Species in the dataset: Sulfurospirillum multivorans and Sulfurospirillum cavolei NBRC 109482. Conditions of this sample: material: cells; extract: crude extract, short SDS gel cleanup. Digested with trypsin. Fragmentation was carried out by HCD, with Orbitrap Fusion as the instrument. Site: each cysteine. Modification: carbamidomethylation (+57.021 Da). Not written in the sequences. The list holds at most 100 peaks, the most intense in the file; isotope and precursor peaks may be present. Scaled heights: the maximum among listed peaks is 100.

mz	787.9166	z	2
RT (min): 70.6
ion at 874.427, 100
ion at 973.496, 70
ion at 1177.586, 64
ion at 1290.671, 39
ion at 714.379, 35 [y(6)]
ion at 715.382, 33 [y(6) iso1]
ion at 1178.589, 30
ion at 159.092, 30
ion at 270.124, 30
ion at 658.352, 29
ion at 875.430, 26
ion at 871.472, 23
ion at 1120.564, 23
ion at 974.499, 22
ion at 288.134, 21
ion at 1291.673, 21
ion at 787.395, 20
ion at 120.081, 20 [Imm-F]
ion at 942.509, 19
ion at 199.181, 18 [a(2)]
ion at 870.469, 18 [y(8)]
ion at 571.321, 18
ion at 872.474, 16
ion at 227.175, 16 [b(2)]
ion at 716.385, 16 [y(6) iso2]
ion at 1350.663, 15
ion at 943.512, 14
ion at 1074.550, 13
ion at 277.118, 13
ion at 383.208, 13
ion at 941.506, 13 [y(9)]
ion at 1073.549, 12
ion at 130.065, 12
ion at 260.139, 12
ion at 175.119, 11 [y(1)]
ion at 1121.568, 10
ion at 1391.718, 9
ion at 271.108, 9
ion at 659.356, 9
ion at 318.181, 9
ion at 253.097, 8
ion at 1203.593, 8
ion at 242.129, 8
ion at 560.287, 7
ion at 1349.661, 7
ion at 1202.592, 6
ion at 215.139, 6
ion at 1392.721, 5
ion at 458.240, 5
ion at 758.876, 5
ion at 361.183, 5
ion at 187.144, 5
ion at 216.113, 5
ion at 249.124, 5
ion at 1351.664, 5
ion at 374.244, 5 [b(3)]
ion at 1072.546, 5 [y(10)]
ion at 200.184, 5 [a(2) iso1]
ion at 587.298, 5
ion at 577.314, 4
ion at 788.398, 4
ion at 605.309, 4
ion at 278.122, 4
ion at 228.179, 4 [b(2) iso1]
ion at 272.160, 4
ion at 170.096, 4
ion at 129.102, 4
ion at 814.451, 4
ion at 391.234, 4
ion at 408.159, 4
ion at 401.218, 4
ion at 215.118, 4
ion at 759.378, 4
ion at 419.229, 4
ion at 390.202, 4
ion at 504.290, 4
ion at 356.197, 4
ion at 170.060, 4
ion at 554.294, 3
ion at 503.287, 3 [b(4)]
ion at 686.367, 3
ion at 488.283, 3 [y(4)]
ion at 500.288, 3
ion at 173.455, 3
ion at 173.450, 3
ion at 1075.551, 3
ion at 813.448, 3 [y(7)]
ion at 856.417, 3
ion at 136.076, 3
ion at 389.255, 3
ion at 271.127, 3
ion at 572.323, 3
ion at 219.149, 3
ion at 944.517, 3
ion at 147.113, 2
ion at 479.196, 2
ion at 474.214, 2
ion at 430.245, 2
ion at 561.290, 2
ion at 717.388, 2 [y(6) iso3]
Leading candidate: IIFEMAGVPEELAR [near certain, 99%]
Mods: none
Molecular formula: C71H115N17O21S
Precursor error: +0.8 ppm
Backbone bonds with an ion: 9 of 13
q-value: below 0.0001
Source protein: Large ribosomal subunit protein uL16 (rplP, A0AA86DZ34)
Protein's organism: Sulfurospirillum multivorans
Residues the ladder does not order: P9-E10, E11-A13